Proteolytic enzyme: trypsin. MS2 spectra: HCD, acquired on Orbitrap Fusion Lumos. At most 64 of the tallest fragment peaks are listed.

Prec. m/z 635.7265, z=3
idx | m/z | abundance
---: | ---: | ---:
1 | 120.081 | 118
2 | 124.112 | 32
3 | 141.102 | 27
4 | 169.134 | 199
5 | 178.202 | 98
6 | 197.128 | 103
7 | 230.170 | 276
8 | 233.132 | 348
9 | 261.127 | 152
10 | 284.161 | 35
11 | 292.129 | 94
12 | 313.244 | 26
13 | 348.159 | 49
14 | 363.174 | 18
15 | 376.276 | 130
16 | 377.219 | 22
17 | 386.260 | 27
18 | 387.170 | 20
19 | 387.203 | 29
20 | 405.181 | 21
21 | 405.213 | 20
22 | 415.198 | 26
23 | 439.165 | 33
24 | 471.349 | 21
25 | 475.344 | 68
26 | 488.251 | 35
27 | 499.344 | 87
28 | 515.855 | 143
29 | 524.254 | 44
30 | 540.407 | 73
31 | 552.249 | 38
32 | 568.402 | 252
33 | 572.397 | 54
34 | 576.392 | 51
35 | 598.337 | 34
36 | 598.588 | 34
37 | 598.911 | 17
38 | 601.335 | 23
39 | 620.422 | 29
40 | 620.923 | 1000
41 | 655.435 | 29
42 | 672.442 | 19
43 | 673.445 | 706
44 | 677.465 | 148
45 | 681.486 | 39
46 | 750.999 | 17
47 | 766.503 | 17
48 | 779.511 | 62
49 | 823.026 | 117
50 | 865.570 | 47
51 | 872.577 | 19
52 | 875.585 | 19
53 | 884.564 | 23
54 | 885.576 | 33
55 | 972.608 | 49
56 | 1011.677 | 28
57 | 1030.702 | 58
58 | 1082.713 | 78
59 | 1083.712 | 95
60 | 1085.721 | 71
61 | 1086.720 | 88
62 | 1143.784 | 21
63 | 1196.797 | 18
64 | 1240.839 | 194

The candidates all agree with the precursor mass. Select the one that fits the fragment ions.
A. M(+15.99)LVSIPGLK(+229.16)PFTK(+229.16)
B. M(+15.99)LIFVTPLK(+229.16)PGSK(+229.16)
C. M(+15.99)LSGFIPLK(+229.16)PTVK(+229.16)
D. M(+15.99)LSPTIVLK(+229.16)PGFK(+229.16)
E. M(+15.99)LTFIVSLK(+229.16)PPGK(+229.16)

C, sequence M(+15.99)LSGFIPLK(+229.16)PTVK(+229.16). b and y ion matches: 4 for A, 3 for B, 18 for C, 5 for D and 3 for E.

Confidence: 99%
Fragment assignments: 120.08 is immonium F, 197.13 is b2-CH4SO, 230.17 is whole tag, 233.13 is a2, 261.13 is b2, 284.16 is b3-CH4SO, 292.13 is int. SGF, 348.16 is b3, 376.28 is y1, 387.17 is b4-H2O, 405.18 is b4, 405.21 is int. LSGF, 471.35 is int. LK(+229.16), 475.34 is y2, 488.25 is b5-CH4SO, 515.86 is y5^2+, 524.25 is a5, 552.25 is b5, 568.40 is int. PLK(+229.16), 572.40 is y6^2+, 576.39 is y3, 601.34 is b6-CH4SO, 620.92 is y7^2+, 655.44 is y4-H2O, 673.45 is y4, 677.47 is y8^2+, 681.49 is int. IPLK(+229.16), 751.00 is y9^2+, 766.50 is int. PLK(+229.16)PT, 779.51 is y10^2+, 823.03 is y11^2+, 865.57 is int. PLK(+229.16)PTV, 1030.70 is y5, 1143.78 is y6, 1240.84 is y7